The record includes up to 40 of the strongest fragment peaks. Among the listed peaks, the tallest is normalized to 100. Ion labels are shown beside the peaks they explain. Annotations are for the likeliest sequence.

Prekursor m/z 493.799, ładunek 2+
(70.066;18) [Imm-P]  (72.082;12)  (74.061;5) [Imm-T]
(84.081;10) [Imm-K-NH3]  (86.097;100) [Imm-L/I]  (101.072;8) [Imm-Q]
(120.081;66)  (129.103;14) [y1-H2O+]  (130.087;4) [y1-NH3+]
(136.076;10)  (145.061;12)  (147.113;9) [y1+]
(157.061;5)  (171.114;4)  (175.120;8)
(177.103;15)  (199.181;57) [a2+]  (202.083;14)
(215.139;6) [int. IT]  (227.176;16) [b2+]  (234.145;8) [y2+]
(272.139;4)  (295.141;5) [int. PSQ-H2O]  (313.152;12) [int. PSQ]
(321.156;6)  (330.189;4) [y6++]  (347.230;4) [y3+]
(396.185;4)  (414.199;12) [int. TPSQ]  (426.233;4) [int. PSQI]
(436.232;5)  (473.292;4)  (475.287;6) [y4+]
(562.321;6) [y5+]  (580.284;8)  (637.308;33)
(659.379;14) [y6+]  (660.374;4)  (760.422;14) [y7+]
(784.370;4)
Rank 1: LITPSQISK
Posterior probability: 99%
Mods: none | Backbone bonds with an ion: 7 of 8 | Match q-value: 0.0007 | Protein: ATP-dependent helicase NAM7 (NAM7, P30771) | Residues: 192-200 | Organism: Saccharomyces cerevisiae | Residues whose order the peaks leave open: none

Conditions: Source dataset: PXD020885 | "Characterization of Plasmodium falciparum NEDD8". Species: Saccharomyces cerevisiae. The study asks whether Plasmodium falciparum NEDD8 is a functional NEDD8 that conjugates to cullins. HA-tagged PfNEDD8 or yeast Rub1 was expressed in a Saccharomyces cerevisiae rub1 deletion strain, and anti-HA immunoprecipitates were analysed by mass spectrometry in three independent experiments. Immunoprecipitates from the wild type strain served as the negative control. Conditions of this sample: strain: BY4741; material: anti-HA immunoprecipitate of cell lysate; genotype: wild type; treatment: anti-HA immunoprecipitation; medium: YPD; extract: in-gel tryptic digest. For digestion, trypsin was used. Instrument and fragmentation method: Q Exactive HF, HCD.